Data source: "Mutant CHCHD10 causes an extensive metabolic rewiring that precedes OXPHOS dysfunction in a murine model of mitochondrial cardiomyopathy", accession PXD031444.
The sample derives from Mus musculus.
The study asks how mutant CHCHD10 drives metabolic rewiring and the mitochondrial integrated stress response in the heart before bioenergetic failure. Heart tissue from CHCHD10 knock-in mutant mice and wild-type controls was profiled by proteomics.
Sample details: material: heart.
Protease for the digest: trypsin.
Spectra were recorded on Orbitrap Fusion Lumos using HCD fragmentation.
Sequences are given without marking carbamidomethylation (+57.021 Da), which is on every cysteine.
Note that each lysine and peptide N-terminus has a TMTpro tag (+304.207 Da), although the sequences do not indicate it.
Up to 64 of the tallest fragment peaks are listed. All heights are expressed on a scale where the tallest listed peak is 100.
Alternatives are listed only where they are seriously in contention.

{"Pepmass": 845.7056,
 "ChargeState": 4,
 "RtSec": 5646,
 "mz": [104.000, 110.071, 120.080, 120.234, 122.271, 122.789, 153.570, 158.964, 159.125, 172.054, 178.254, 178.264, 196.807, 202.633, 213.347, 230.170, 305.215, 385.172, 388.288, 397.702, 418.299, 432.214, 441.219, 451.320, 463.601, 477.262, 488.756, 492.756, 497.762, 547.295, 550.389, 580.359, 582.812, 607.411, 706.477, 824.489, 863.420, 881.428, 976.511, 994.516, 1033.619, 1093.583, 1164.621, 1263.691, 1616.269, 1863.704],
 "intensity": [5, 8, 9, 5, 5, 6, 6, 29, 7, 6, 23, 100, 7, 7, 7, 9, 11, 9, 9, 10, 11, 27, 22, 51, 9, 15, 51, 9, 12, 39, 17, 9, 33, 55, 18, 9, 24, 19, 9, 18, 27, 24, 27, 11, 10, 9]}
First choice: GDGPYSLVAVINSAQDAPSEAPTEVGVK
Confidence: high, 90%
Share of listed intensity explained: 40% | Backbone bonds with an ion: 11 of 27 | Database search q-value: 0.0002 | Taxon: Mus musculus | Neutral mass: 3378.793 Da | Order not fixed by the main ion series: G1-D2, G3-S6, I11-A21, P22-E24
Fragment ions: 305.215: whole tag, 385.172: int(APSE), 451.320: y1, 477.262: b2, 550.389: y2, 607.411: y3, 706.477: y4, 863.420: b6-H2O, 881.428: b6, 976.511: b7-H2O, 994.516: b7, 1033.619: y7, 1093.583: b8, 1164.621: b9, 1263.691: b10